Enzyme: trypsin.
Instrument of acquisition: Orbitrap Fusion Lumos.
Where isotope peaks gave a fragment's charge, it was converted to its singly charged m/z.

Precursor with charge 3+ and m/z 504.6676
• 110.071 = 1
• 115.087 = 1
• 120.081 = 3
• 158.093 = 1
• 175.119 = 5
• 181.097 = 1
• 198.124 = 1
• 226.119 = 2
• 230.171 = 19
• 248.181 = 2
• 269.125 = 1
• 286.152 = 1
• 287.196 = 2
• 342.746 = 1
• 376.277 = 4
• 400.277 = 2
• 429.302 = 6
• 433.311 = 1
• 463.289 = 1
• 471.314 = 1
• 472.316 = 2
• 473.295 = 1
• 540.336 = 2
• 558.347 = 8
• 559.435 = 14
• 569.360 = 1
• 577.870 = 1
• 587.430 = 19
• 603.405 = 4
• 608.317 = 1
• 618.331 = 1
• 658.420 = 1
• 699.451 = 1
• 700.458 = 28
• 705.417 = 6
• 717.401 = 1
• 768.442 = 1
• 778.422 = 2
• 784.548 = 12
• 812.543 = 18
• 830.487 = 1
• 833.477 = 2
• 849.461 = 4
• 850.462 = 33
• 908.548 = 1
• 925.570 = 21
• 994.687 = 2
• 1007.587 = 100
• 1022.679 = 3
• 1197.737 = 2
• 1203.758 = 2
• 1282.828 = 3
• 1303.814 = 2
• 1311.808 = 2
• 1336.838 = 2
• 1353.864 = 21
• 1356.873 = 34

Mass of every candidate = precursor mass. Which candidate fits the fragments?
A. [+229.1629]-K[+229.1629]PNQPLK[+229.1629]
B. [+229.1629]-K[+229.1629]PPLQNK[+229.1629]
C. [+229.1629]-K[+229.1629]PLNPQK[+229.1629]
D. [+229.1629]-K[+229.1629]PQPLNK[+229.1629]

D
b and y ions matched to peaks: 5 for A, 6 for B, 5 for C and 9 for D.

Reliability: 99%
Identified fragments:
* 230.171 = whole tag
* 342.746 = b2++
* 376.277 = y1
* 463.289 = y6++
* 473.295 = y2-NH3
* 559.435 = a1
* 587.430 = b1
* 603.405 = y3
* 700.458 = y4
* 784.548 = a3
* 812.543 = b3
* 908.548 = y6-NH3
* 925.570 = y6
* 994.687 = a5
* 1022.679 = b5